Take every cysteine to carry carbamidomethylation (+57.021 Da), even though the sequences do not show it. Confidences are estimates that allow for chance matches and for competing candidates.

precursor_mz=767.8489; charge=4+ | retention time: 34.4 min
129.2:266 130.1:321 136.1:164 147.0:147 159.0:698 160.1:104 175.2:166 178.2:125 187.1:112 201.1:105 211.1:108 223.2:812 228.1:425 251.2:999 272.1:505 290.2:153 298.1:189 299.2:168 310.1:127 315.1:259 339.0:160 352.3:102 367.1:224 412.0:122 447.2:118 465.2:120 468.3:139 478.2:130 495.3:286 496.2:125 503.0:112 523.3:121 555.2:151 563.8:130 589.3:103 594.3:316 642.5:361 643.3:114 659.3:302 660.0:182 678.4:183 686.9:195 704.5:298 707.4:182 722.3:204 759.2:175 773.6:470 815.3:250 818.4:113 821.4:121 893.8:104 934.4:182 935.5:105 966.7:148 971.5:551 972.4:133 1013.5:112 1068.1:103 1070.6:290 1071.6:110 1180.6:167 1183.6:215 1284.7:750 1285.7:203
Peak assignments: 147.0 (y1 +K); 310.1 (y2 +Y); 367.1 (y3 +G); 468.3 (y4 +T); 555.2 (y5 +S); 642.5 (y6 +S); 1180.6 (y11); 659.3 (y12++ +H); 773.6 (y14++ +PM); 1068.1 (y18++); 228.1 (b2 +VQ); 594.3 (b6); 722.3 (b7 +Q); 821.4 (b8 +V); 934.4 (b9 +I); 129.2 (y1-H2O); 211.1 (b2-NH3); 136.1 (imm Y); 159.0 (imm W); 643.3 (y6 M+1); 935.5 (b9 M+1)
Peptide call: VQATGHQVIWQCDPMHGNTHESSTGYK
P(correct): 99%
Modifications: only the fixed ones | Mass error: +0.0 ppm | Matched intensity: 33% | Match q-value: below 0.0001 | Protein match: Phospho-2-dehydro-3-deoxyheptonate aldolase AroG (aroG, A0R033)

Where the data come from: The material is from Mycolicibacterium smegmatis. Recorded for this sample: material: whole cells; medium: Middlebrook 7H9; time: mid-exponential phase (OD600 0.8); genotype: wild type. Proteins were subjected to digestion with trypsin. Which instrument? Orbitrap Fusion. MS2 resolution: low (0.5 m/z tolerance).